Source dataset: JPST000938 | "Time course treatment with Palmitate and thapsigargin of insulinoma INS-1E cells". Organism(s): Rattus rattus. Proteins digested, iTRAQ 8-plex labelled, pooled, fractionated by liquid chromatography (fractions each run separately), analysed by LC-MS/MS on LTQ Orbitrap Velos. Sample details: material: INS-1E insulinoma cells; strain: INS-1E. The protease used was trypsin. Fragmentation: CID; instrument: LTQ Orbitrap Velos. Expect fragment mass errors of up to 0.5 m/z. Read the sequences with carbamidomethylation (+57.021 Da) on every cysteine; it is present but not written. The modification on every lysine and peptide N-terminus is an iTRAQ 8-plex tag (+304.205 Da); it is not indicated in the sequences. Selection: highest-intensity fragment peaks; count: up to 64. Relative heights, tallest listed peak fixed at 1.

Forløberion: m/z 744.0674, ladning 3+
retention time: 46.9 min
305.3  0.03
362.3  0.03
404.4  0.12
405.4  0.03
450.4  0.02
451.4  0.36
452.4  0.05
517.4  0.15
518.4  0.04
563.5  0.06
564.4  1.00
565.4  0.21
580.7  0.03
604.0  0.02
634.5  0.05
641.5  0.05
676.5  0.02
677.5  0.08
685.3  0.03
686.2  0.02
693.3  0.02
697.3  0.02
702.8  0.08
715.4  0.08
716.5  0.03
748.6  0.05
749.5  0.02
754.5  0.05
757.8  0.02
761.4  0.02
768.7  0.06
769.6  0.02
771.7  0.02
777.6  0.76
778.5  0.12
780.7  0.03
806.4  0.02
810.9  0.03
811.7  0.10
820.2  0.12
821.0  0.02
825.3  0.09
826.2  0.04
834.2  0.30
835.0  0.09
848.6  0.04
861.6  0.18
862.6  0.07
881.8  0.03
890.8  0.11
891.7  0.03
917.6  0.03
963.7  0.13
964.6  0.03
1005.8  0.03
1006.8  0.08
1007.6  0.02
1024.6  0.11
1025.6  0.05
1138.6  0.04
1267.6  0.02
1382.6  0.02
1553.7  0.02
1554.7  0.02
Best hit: GP[+15.9949]CIIYNEDNGIIK
Est. probability: 70%
Alternatives: something unlisted - 30%
Neutral mass: 2229.180 Da
Labelled peaks: 564.4 y2, 777.6 b11^2+, 451.4 y1, 834.2 b12^2+, 565.4 y2 iso1, 861.6 b5, 963.7 y6, 1024.6 b6, 890.8 b13^2+, 825.3 b12-18^2+, 677.5 y3, 862.6 b5 iso1, 452.4 y1 iso1, 1025.6 b6 iso1, 634.5 b8^2+, 748.6 b4, 1138.6 b7, 848.6 y5, 964.6 y6 iso1, 362.3 b1, 749.5 b4 iso1, 1554.7 b11 iso1, 1267.6 b8, 604.0 y8^2+, 1382.6 b9, 1553.7 b11